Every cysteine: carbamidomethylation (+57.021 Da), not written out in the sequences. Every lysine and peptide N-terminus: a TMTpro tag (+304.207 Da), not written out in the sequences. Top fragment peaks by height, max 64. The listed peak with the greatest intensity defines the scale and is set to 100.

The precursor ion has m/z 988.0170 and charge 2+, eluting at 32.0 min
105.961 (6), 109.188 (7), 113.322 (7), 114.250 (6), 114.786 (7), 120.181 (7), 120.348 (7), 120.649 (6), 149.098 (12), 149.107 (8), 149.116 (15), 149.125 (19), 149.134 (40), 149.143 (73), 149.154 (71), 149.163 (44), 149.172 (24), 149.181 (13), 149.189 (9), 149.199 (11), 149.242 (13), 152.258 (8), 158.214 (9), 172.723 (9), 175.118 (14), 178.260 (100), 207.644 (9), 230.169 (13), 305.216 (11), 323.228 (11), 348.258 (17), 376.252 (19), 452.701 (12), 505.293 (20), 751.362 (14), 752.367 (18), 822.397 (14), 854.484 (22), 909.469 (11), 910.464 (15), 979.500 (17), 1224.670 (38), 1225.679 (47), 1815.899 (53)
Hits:
* AEMDAAVESCKR, 99%
PTMs: only the fixed ones
Chemical formula: C69[13C]14H141N19[15N]4O27S2
Theoretical neutral mass: 1974.0160 Da
Matched intensity: 26%
Bonds covered: 6 of 11
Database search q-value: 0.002
Protein's organism: Mus musculus
Precursor neutral mass: 1974.019 Da
Annotated peaks: 175.12 y1, 305.22 cleaved tag, 348.26 a1, 376.25 b1, 505.29 b2, 751.36 b4, 822.40 b5, 854.48 y4, 979.50 prec-NH3^2, 1224.67 y8, 1225.68 y8 iso1

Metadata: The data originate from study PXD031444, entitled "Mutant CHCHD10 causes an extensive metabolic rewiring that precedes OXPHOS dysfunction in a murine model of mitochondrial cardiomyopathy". Source species: Mus musculus. Conditions of this sample: material: heart. Digest: trypsin. How were the spectra acquired? On Orbitrap Fusion Lumos, using HCD.